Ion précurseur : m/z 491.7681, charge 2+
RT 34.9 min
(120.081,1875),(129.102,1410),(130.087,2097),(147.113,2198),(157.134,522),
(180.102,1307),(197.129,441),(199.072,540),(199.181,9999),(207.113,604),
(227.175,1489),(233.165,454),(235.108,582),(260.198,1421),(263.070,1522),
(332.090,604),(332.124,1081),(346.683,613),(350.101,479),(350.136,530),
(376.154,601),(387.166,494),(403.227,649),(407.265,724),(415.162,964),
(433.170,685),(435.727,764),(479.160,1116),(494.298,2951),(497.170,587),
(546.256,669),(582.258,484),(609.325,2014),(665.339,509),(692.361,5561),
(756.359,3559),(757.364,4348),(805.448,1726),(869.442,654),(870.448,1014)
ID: LLM(ox)DSFIK - 0.99
PTMs: oxidation on M3; Molecular formula: C45H75N9O13S; Calculated mass: 981.5205 Da; Bonds covered: 7 of 7; From protein: Small ribosomal subunit protein mS27 (MRPS27, Q92552); Residues: 146-153; Species: Homo sapiens; Residues whose order the peaks leave open: none
Peaks accounted for:
(120.081,1875) [Imm-F],(129.102,1410) [y1-H2O],(130.087,2097) [y1-NH3],(147.113,2198) [y1],(157.134,522) [?],
(180.102,1307) [?],(197.129,441) [?],(199.072,540) [?],(199.181,9999) [a2],(207.113,604) [int. SF-CO],
(227.175,1489) [b2],(233.165,454) [?],(235.108,582) [int. SF],(260.198,1421) [y2],(263.070,1522) [int. M(ox)D],
(332.090,604) [int. M(ox)DS-H2O],(332.124,1081) [int. DSF-H2O],(346.683,613) [?],(350.101,479) [int. M(ox)DS],(350.136,530) [int. DSF],
(376.154,601) [int. LM(ox)D],(387.166,494) [?],(403.227,649) [?],(407.265,724) [y3],(415.162,964) [?],
(433.170,685) [?],(435.727,764) [?],(479.160,1116) [?],(494.298,2951) [y4],(497.170,587) [int. M(ox)DSF],
(546.256,669) [?],(582.258,484) [?],(609.325,2014) [y5],(665.339,509) [?],(692.361,5561) [y6-CH4SO],
(756.359,3559) [y6],(757.364,4348) [?],(805.448,1726) [y7-CH4SO],(869.442,654) [y7],(870.448,1014) [?]

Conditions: Origin (species): Homo sapiens. Fragmentation type: HCD.